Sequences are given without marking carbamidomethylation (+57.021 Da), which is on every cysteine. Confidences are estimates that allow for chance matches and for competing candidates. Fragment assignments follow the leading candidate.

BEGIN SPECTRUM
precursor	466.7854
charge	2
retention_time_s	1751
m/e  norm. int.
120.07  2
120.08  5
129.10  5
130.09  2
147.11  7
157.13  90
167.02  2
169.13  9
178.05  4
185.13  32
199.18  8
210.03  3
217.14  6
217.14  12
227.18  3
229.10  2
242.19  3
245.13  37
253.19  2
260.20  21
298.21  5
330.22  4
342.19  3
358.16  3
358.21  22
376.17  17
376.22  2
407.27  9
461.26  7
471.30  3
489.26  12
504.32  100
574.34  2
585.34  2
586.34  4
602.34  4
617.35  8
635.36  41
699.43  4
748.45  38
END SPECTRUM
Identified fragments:
ion	m/z
y4	504.32
a2	157.13
y5	635.36
y6	748.45
int PF	245.13
b2	185.13
int PFI	358.21
y2	260.20
int MPF	376.17
int IMPF	489.26
y3	407.27
int LI-28	199.18
y1	147.11
int PF-28	217.14
b3	298.21
imm. F	120.08
y1-18	129.10
y2-18	242.19
int LI	227.18
int IMP	342.19
y1-17	130.09
int MP	229.10
Top candidate: ALIMPFIK (secure, 99%)
Modified residues: none
Elemental formula: C46H77N9O9S
Monoisotopic mass: 931.5565 Da
Matched intensity: 86%
Bonds covered: 6 of 7
Protein: 3-oxoacyl-[acyl-carrier-protein] reductase (fabG, Q1Q325)
Residues: 124-131
Protein's organism: Kuenenia stuttgartiensis
Precursor neutral mass: 931.556 Da
Order not fixed by the main ion series: A1-L2

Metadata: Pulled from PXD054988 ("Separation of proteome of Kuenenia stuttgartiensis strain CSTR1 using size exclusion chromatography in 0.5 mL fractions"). Sampled organism(s): Candidatus Kuenenia stuttgartensis. Experimental condition: run type: fraction series; strain: CSTR1; material: cell extract; extract: size exclusion fraction F4 (0.5 mL); fraction: F4. The protein sample was treated with trypsin for digestion. The instrument in this experiment was Orbitrap Fusion; ions were fragmented by HCD.